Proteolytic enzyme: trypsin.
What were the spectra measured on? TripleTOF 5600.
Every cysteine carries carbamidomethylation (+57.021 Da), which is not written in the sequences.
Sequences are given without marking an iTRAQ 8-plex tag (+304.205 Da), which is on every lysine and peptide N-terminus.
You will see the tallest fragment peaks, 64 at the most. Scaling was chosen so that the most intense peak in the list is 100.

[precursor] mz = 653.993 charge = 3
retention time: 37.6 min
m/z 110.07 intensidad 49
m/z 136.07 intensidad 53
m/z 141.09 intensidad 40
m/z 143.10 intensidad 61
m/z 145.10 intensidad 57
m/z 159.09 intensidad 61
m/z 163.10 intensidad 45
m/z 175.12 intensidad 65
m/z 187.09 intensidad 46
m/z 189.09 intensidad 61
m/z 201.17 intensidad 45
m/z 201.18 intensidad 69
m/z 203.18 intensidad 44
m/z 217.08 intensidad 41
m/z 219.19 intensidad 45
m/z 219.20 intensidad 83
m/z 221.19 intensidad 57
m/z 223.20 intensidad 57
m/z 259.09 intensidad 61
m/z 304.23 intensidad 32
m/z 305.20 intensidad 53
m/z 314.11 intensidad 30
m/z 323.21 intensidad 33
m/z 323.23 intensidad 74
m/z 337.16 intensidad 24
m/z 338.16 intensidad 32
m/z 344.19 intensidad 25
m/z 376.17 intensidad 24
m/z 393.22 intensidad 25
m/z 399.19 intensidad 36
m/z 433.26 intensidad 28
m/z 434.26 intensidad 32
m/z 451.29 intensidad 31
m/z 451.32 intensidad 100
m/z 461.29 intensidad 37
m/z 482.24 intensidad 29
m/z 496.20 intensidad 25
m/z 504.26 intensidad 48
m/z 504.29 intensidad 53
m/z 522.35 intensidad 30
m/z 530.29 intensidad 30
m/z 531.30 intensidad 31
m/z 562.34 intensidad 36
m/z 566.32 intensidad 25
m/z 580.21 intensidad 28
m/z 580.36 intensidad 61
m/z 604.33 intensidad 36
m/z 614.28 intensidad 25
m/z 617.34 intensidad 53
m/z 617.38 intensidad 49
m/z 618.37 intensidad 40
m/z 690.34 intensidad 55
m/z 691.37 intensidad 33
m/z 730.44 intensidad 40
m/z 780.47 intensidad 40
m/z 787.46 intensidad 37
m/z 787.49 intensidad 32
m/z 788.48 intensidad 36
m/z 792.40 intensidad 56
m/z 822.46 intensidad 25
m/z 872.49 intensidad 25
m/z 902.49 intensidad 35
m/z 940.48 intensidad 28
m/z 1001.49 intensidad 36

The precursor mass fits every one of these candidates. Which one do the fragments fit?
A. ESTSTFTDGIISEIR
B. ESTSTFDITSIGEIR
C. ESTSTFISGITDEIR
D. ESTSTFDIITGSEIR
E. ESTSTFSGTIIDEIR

(A)
Counting the matched b and y ions gives 7 for A, 2 for B, 2 for C, 3 for D and 2 for E.

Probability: 0.99
Ion assignments: 175.12 -> y1, 434.26 -> b1, 504.29 -> y4, 604.33 -> b3-H2O, 617.34 -> y5, 691.37 -> b4-H2O, 730.44 -> y6, 787.46 -> y7, 792.40 -> b5-H2O, 902.49 -> y8